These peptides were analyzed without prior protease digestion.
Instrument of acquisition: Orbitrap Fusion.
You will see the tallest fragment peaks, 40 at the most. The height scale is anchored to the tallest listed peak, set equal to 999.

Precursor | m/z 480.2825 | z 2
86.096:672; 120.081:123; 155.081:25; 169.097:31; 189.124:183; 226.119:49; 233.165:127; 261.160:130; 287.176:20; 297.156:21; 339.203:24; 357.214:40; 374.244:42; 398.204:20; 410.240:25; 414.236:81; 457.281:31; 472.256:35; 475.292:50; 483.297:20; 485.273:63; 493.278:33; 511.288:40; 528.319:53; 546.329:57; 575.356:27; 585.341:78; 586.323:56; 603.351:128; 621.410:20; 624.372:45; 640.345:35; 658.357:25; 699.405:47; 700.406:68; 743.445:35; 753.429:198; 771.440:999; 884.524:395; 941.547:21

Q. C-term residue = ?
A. Glycine, written G.

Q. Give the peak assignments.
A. 189.124 [y2 +LG] | 357.214 [y4 +PA] | 414.236 [y5 +G] | 485.273 [y6 +A] | 586.323 [y7 +T] | 699.405 [y8 +L] | 261.160 [b2 +FL] | 374.244 [b3 +L] | 475.292 [b4 +T] | 546.329 [b5 +A] | 603.351 [b6 +G] | 700.406 [b7 +P] | 771.440 [b8 +A] | 884.524 [b9 +L] | 339.203 [y4-H2O] | 457.281 [b4-H2O] | 528.319 [b5-H2O] | 585.341 [b6-H2O] | 753.429 [b8-H2O] | 233.165 [a2] | 575.356 [a6] | 743.445 [a8] | 155.081 [int. GP] | 169.097 [int. PA] | 226.119 [int. AGP] | 297.156 [int. AGPA] | 86.096 [immonium L/I] | 120.081 [immonium F]

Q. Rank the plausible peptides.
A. FLLTAGPALG, 0.99

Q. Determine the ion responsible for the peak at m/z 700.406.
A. The peak at m/z 700.406 is b7: the first 7 residues (FLLTAGP), charge 1+.

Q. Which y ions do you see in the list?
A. y2, y4, y5, y6, y7 and y8.

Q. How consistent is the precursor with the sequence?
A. Error in ppm: +1.7 (calculated m/z 480.2817).

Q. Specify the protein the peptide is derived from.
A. Store-operated calcium entry-associated regulatory factor (SARAF, Q96BY9), residues 21 to 30.